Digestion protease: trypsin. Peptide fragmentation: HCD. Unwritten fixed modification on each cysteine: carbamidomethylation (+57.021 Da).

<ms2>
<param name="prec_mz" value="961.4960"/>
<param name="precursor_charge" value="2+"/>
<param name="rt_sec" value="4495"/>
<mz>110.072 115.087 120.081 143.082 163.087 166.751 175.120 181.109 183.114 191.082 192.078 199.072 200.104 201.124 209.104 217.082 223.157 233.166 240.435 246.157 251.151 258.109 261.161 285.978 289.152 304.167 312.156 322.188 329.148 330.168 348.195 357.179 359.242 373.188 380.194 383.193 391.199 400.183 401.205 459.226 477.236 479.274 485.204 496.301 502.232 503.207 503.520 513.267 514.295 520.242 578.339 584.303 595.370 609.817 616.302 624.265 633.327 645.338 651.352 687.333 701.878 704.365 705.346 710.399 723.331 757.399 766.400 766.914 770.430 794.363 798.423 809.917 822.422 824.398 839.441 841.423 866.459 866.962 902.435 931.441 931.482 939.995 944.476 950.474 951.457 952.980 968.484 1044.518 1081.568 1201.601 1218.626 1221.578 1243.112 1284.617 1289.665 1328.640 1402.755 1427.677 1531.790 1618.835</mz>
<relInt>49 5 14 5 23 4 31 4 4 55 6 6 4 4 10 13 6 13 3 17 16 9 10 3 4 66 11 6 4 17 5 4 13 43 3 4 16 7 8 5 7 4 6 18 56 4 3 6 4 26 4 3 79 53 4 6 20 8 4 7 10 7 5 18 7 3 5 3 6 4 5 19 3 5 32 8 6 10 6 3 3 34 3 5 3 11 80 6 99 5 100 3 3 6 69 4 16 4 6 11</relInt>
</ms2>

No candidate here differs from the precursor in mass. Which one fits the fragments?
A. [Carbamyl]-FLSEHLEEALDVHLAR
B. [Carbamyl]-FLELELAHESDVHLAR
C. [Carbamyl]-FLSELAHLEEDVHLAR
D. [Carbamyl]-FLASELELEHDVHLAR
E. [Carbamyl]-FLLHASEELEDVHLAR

C fits best.

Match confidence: almost certain
Ion assignments:
175.12 → y(1) +R
246.16 → y(2) +A
359.24 → y(3) +L
496.30 → y(4) +H
595.37 → y(5) +V
710.40 → y(6) +D
839.44 → y(7) +E
968.48 → y(8) +E
1081.57 → y(9) +L
1218.63 → y(10) +H
609.82 → y(10)++
1289.67 → y(11) +A
645.34 → y(11)++
1402.76 → y(12) +L
701.88 → y(12)++
1531.79 → y(13) +E
766.40 → y(13)++
1618.84 → y(14) +S
809.92 → y(14)++
866.46 → y(15)++ +L
191.08 → b(1) +[Carbamyl]-F
304.17 → b(2) +L
391.20 → b(3) +S
520.24 → b(4) +E
633.33 → b(5) +L
704.37 → b(6) +A
841.42 → b(7) +H
479.27 → y(4)-NH3
578.34 → y(5)-NH3
950.47 → y(8)-H2O
951.46 → y(8)-NH3
1201.60 → y(10)-NH3
757.40 → y(13)-H2O++
373.19 → b(3)-H2O
502.23 → b(4)-H2O
163.09 → a(1)
952.98 → p-NH3++
181.11 → int(AH-CO)
183.11 → int(LS-H2O)
199.07 → int(SE-H2O)
201.12 → int(LS)
209.10 → int(AH)
217.08 → int(SE)
223.16 → int(HL-CO)
251.15 → int(HL)
312.16 → int(LSE-H2O)
322.19 → int(LAH)
330.17 → int(LSE)
380.19 → int(HLE)
401.21 → int(SELA)
110.07 → imm. H
120.08 → imm. F
866.96 → y(15)++ M+1